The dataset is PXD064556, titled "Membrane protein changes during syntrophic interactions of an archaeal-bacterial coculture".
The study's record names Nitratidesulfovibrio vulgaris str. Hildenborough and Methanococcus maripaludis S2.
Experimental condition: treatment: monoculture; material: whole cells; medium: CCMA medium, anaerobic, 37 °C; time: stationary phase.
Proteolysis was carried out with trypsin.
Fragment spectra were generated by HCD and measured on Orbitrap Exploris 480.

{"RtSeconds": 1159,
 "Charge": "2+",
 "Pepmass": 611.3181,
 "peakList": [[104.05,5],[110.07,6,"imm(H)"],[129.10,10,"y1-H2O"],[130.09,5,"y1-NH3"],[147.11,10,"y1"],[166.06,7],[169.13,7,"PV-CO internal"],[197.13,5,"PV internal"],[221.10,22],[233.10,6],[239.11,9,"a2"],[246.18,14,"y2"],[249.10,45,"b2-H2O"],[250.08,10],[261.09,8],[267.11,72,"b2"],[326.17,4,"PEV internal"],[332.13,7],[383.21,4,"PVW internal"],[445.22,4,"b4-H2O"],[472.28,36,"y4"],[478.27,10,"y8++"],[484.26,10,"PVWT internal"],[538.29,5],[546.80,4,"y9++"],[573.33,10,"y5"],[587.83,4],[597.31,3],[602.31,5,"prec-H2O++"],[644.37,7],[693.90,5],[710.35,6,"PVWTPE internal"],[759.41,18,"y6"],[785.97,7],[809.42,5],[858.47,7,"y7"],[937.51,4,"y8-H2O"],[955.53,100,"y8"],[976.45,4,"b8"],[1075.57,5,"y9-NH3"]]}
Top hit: EHPVWTPEVK, 99%
Modified residues: none; Molecular formula: C57H84N14O16; Explained intensity: 80%; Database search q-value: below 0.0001; Protein match: Archaeal glutamate synthase [NADPH] (gltB, Q6M137); Protein positions: 74-83; Species: Methanococcus maripaludis; Observed mass: 1220.622 Da